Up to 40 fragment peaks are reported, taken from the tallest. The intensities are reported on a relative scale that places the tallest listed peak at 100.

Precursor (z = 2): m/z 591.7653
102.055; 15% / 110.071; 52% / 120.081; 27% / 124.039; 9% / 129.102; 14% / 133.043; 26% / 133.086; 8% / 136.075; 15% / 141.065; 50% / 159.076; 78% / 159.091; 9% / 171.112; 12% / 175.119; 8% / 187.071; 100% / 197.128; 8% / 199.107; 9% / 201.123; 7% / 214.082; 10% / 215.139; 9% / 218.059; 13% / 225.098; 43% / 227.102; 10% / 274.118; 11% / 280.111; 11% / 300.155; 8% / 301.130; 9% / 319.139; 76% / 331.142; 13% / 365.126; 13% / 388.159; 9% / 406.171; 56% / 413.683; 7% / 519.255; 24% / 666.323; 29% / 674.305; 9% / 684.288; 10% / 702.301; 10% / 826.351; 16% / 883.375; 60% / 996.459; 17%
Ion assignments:
- 319.139: y2
- 406.171: y3
- 519.255: y4
- 666.323: y5
- 826.351: y6
- 413.683: y6(2+)
- 883.375: y7
- 996.459: y8
- 187.071: b2
- 300.155: b3
- 301.130: y2-H2O
- 388.159: y3-H2O
- 159.076: a2
- 171.112: internal LG
- 201.123: internal LS
- 218.059: internal GC[+57.0215]
- 225.098: internal SH
- 331.142: internal LGC[+57.0215]
- 365.126: internal GC[+57.0215]F
- 102.055: Imm-E
- 110.071: Imm-H
- 120.081: Imm-F
- 133.043: Imm-C(cam)
- 136.075: Imm-Y
Match: GELGC[+57.0215]FLSHY
Match confidence: moderate
Competing matches: GEIGC[+57.0215]FLSHY, very low
The I/L forms fit the peaks equally well.
Precursor neutral mass: 1181.516 Da

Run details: The origin of the sample is Homo sapiens. Sample conditions: run type: fraction series; strain: HCCLM3; material: cells; health: hepatocellular carcinoma; method: Q Exactive, data-dependent LC-MS/MS. Frag. method: HCD.